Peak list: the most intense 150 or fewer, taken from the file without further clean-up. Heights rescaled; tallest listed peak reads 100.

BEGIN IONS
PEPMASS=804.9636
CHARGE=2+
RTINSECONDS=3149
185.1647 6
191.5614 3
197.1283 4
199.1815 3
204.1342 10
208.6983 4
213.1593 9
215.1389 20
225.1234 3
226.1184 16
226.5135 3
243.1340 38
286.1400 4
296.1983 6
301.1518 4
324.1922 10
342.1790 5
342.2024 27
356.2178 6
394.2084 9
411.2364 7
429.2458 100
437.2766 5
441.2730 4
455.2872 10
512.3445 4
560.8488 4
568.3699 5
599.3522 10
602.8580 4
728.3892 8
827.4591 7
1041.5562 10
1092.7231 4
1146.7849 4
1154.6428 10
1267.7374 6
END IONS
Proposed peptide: ELVLLDVVEGIPQGK (confident, 99%)
Calculated mass: 1607.9134 Da
Precursor mass error: -0.5 ppm
Organism: Chlorobaculum tepidum
Precursor neutral mass: 1607.913 Da
Peak identities:
429.2458 y4
243.1340 b2
342.2024 b3
215.1389 a2
226.1184 PQ internal
204.1342 y2
1154.6428 y11
1041.5562 y10
324.1922 b3-H2O
599.3522 y6
455.2872 b4
213.1593 LV internal
728.3892 y7
411.2364 y4-H2O
827.4591 y8
1267.7374 y12
185.1647 LV-CO internal
437.2766 b4-H2O
568.3699 b5
441.2730 VLLD internal
286.1400 VEG internal
225.1234 b2-H2O

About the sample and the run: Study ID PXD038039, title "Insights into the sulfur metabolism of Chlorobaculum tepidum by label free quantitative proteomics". Sample origin: Chlorobaculum tepidum TLS. The sample: material: extracellular sulfur globules; time: 40 hours post incubation. Proteolysis: trypsin. Fragmentation was done with HCD.